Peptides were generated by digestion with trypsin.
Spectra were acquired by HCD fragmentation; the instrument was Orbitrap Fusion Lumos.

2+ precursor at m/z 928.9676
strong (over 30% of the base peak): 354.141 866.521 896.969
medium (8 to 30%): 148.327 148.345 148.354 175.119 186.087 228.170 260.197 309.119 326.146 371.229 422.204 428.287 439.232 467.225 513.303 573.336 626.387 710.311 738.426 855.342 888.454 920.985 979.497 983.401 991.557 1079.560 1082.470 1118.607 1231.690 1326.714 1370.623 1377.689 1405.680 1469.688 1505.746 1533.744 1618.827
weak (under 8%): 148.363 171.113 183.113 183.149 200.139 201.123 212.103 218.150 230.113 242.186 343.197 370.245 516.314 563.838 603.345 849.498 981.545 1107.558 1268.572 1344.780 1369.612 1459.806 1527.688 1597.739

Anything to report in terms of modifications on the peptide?
Yes, the peptide bears cyclisation to pyroglutamate on the N-terminus and oxidation on M11.

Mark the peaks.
{"896.969": "parent-CH4SO(2+)", "354.141": "b4", "467.225": "b5", "260.197": "y2", "1533.744": "b15-CH4SO", "326.146": "a4", "710.311": "b7", "371.229": "y3-NH3", "1405.680": "b14-CH4SO", "439.232": "a5", "1326.714": "y12-CH4SO", "979.497": "b9", "1079.560": "a10", "1469.688": "b14", "242.186": "y2-H2O", "212.103": "a3", "516.314": "y5", "1597.739": "b15", "370.245": "y3-H2O", "1107.558": "b10", "603.345": "y6"}

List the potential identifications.
[-17.0265]-QGANINEIRQM[+15.9949]SGAQIK
Estimated confidence: 0.99
Likely interfering peptide: GIVKDIIHDPGRGAPLAK/2 at m/z 929.04, with b2 171.113, y2 218.150, y4 428.287, b5 513.303, b6 626.387, y9 866.521, y10 981.545, b9 991.557, y11 1118.607, y12 1231.690, y13 1344.780, y14 1459.806